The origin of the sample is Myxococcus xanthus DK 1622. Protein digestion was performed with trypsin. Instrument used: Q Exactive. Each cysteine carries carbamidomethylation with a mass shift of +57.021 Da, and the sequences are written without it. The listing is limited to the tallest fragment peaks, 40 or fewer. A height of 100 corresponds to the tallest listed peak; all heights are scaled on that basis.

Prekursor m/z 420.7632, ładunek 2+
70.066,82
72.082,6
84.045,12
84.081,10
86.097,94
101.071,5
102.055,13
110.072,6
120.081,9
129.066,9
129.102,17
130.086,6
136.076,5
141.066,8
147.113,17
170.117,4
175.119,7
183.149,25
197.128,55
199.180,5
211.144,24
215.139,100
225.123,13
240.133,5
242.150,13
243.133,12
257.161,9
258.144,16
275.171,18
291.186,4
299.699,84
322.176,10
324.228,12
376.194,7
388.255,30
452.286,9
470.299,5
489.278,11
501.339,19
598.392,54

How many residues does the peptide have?
The peptide is 7 residues long.

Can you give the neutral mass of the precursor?
A neutral mass of 839.512 Da follows from (m/z − 1.00728) × 2.

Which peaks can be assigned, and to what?
215.139 a(2), 86.097 imm. L/I, 299.699 y(5)^2, 70.066 imm. P, 598.392 y(5), 388.255 y(3), 183.149 int(LP-28), 211.144 int(LP), 501.339 y(4), 275.171 y(2), 147.113 y(1), 129.102 y(1)-18, 258.144 y(2)-17, 225.123 b(2)-18, 242.150 int(LQ), 102.055 a(1), 324.228 int(LPL), 84.045 imm. E-18, 243.133 b(2), 84.081 imm. K-17, 322.176 b(3)-18, 452.286 int(PLLQ), 257.161 y(2)-18, 130.086 y(1)-17, 101.071 imm. Q, 291.186 y(5)-17^2

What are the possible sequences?
ELPLLQK
Certainty: firm